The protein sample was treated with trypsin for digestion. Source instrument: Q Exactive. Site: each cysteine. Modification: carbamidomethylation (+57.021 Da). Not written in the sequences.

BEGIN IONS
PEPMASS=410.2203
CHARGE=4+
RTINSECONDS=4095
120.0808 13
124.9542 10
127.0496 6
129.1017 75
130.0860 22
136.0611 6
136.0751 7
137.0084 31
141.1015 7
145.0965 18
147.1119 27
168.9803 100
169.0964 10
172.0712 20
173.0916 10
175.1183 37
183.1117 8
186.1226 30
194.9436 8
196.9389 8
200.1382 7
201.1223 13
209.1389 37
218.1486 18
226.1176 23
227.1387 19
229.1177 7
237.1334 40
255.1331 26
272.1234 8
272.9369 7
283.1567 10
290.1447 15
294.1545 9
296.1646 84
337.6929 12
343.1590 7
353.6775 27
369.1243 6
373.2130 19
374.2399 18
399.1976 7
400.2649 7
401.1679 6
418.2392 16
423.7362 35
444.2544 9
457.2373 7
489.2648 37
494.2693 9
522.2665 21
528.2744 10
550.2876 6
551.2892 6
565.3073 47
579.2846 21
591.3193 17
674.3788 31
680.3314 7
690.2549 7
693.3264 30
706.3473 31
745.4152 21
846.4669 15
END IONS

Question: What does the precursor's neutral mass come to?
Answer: Subtract 1.00728 from the m/z and multiply the result by 4: 1636.852 Da.

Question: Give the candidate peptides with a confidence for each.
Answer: HVGDLGNVTAGKDGVAK, 0.99

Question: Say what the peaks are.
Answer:
mz,ion
129.1017,y1-H2O
130.0860,y1-NH3
147.1119,y1
200.1382,y2-H2O
201.1223,y2-NH3
209.1389,a2
218.1486,y2
237.1334,b2
272.1234,int. VGD
290.1447,b6(2+)
294.1545,b3
337.6929,y7(2+)
343.1590,int. GDLG
373.2130,y8(2+)
374.2399,y4
423.7362,y9(2+)
489.2648,y5
494.2693,a5
522.2665,b5
550.2876,y12-NH3(2+)
551.2892,a6
579.2846,b6
674.3788,y7
693.3264,b7
745.4152,y8
846.4669,y9